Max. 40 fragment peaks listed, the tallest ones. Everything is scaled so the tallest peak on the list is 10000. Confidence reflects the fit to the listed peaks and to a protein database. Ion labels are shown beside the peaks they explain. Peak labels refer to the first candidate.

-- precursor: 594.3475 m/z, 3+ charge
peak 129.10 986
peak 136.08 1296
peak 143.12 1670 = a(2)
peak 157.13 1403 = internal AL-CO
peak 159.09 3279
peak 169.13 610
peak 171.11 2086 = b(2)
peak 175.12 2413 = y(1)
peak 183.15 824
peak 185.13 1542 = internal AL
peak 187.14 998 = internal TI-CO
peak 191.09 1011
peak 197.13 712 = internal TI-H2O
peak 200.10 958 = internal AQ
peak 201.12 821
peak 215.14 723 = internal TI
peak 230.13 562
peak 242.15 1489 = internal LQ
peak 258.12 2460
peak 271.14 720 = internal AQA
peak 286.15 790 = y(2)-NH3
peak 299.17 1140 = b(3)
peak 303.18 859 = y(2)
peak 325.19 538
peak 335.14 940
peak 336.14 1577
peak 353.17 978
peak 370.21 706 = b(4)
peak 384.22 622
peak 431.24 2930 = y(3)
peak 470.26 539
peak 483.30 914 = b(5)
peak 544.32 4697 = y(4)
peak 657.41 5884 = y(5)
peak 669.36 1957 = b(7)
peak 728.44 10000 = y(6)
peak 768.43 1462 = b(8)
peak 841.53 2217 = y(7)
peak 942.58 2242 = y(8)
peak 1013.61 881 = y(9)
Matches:
- VAQALADVATIAILQQR 99%
PTMs: none; Chemical formula: C78H137N23O24; Precursor error: -0.0 ppm; Cleavages seen: 14 of 16; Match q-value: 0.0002; Source protein: ANTAR domain protein (SRIMR7_02745, A0ABY3YSZ8); Residues: 151-167; Order not fixed by the main ion series: V1-A2, A6-D7

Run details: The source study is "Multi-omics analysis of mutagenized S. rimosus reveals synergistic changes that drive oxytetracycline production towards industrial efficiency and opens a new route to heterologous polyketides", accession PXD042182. The sample originates from Streptomyces rimosus subsp. rimosus. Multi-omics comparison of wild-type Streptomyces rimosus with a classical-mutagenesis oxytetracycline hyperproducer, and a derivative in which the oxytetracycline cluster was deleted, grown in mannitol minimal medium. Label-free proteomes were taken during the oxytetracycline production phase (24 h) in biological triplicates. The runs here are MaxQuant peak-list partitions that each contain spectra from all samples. The protease used was trypsin. The measurements were made on Q Exactive HF. Fragment m/z values are singly charged equivalents where a charge could be assigned, and as recorded otherwise.